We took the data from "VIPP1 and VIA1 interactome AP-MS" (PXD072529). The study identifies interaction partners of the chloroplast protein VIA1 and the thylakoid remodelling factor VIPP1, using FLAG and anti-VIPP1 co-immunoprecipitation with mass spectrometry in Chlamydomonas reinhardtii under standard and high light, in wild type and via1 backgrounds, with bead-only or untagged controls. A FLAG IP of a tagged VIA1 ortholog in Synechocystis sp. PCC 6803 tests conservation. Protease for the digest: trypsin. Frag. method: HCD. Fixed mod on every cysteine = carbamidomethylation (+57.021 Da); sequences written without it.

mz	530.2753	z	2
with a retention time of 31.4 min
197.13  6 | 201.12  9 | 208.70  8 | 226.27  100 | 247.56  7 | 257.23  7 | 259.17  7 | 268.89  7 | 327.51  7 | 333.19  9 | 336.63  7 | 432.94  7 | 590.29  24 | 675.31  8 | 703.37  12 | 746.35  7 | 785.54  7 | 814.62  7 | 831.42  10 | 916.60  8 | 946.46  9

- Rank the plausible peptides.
  LDQIQESAR
ID confidence: very high, 99%

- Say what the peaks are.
  201.12: a2, 333.19: y3, 590.29: y5, 703.37: y6, 831.42: y7, 946.46: y8

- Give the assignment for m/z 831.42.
  Identity of m/z 831.42: y7 - the last 7 residues (QIQESAR), charge 1+.

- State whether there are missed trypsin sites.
  Missed sites: 0.

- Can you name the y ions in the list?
  y3, y5, y6, y7 and y8.

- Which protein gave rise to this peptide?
  Splicing factor 3a, subunit 3 (CHLRE_06g297750v5, A0A2K3DQQ7, Chlamydomonas reinhardtii), residues 48 to 56.